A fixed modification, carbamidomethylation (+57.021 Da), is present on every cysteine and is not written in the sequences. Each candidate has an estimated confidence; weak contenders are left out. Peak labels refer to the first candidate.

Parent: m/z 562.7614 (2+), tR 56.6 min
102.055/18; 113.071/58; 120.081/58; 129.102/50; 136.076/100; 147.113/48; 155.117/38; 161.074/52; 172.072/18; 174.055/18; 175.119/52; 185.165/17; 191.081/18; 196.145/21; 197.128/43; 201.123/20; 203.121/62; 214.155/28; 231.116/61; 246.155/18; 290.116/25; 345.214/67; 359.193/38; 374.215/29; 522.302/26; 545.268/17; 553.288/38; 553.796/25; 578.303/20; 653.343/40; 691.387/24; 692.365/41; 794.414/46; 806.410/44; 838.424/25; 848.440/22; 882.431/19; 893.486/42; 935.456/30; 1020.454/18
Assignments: 175.119 [y1] | 522.302 [y4] | 653.343 [y5] | 838.424 [y7] | 172.072 [b2] | 120.081 [Imm-F]
Rank 1: NGDGQMSFLR (near certain, 99%)
PTMs: none
Molecular formula: C46H73N15O16S
Bond coverage: 5 of 9
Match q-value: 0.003
Protein: CCR4-NOT transcription complex subunit 1-like (AXG93_4421s1330, A0A176WFJ4)
Organism: Marchantia polymorpha

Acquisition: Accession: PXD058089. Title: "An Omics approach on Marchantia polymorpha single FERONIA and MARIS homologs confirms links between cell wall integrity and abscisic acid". The sample was taken from Marchantia polymorpha. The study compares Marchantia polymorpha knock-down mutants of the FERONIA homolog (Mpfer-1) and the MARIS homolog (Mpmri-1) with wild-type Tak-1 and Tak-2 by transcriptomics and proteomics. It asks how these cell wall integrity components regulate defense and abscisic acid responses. Sample conditions: run type: fraction series; material: thallus with rhizoids; pooled conditions: Tak-1, Tak-2, Mpfer-1, Mpmri-1; extract: strong cation exchange fractionation; fraction: SCX fraction 6. Enzyme used for proteolysis: trypsin. The mass spectrometer used was Q Exactive Plus, with HCD as the fragmentation method.